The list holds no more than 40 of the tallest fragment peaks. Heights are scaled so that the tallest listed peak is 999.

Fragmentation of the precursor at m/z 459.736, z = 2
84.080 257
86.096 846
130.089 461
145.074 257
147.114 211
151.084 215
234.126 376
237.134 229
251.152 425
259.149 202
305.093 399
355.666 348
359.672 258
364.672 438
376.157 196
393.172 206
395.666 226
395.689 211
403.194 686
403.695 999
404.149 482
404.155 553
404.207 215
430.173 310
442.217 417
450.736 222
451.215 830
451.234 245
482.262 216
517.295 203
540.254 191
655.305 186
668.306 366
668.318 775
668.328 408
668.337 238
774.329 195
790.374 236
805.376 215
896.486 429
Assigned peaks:
- y1 +K, 147.11
- y3 +QE, 404.21
- y4 +L, 517.30
- y4++, 259.15
- y5 +E[+21.9819], 668.32
- y6 +H, 805.38
- y6++, 403.19
- b2 +LH, 251.15
- precursor-H2O++, 450.74
- precursor-NH3++, 451.22
- internal-E[+21.9819]LQ, 393.17
- imm(K-NH3), 84.08
- imm(L/I), 86.10
- precursor-H2O++ iso1, 451.23
Putative peptide: LHELQEK, carrying a sodium ion in place of a proton (+21.982 Da) at an undetermined site (confidence 90%)
Measured neutral mass: 917.457 Da

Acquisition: Species: Homo sapiens. Sample details: run type: pooled QC; method: iterative MS/MS, 8 µl injection, HSA/immunoglobulin depleted. Protein digestion was performed with trypsin. Fragmentation: CID.